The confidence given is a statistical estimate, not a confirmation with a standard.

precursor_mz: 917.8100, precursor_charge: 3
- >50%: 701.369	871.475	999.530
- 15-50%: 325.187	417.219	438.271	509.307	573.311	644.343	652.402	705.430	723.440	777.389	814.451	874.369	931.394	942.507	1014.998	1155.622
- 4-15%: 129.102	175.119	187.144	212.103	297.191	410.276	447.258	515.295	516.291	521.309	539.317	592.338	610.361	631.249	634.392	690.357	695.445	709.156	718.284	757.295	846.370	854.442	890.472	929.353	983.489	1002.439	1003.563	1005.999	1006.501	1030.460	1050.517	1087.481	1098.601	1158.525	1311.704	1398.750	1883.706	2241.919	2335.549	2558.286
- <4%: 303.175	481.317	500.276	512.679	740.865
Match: TLPGGLLAPGGNSM[Oxidation]ASGVGVGAGLGAGVNQR [99%]
Molecular formula: C115H195N37O39S
Calculated monoisotopic mass: 2750.4134 Da
Error: -1.9 ppm
Share of listed intensity explained: 73%
Cleavages seen: 18 of 30
Fragment matches: y1 at 175.119, a2 at 187.144, internal PGG at 212.103, y2 at 303.175, internal LPGG at 325.187, y3 at 417.219, internal PGGLL at 438.271, y11²⁺ at 500.276, internal PGGLLA at 509.307, y4 at 516.291, b6-H2O at 521.309, b6 at 539.317, y5 at 573.311, b7-H2O at 634.392, y6 at 644.343, b7 at 652.402, a8 at 695.445, y7 at 701.369, b8-H2O at 705.430, b8 at 723.440, y8 at 814.451, y9-NH3 at 854.442, y9 at 871.475, y10 at 942.507, y11 at 999.530, y23-H2O²⁺ at 1005.999, y23²⁺ at 1014.998, y24²⁺ at 1050.517, y12 at 1098.601, y13 at 1155.622, y15 at 1311.704, y16 at 1398.750

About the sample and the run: Sample species: Homo sapiens. Note that fragmentation was by HCD.